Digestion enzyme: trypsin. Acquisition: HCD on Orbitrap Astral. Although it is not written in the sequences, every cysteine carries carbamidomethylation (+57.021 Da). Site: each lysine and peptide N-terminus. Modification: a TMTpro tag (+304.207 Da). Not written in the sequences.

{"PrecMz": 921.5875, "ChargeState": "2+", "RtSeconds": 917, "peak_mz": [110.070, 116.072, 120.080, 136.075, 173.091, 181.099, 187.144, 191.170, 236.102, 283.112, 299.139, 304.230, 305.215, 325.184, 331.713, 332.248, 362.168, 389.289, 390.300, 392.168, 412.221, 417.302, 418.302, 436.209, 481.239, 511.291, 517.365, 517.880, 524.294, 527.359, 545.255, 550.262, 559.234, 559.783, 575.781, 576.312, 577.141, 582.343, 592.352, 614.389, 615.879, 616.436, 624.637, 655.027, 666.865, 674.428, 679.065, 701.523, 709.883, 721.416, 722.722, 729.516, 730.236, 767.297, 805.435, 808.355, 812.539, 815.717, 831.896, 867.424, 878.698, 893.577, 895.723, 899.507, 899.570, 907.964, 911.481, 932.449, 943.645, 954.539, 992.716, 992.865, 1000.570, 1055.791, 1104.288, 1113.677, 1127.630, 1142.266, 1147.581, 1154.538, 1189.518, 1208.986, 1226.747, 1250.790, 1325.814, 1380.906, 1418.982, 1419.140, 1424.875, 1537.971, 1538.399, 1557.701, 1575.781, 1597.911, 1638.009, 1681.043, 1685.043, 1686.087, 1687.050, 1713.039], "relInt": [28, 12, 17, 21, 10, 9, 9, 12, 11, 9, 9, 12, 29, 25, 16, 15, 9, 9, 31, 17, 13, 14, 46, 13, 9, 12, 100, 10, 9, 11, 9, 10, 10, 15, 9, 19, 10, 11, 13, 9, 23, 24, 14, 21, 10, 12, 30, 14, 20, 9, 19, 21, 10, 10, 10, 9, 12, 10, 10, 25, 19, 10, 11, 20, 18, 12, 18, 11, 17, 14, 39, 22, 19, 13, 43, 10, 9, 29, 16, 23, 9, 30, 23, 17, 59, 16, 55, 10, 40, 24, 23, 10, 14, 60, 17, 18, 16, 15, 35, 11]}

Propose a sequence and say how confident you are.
{"LVVLITPQVSSLLR": "99%"}

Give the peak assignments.
b2 at 517.365 | y12 at 1325.814 | b1 at 418.302 | y13 at 1424.875 | a1 at 390.300 | whole tag at 305.215 | PQV internal at 325.184 | b3 at 616.436 | b12-NH3 at 1537.971 | y11 at 1226.747 | b4 at 729.516 | y9 at 1000.570 | b9-NH3 at 1250.790 | b6 at 943.645 | a4 at 701.523 | PQVS internal at 412.221 | y6 at 674.428 | y10 at 1113.677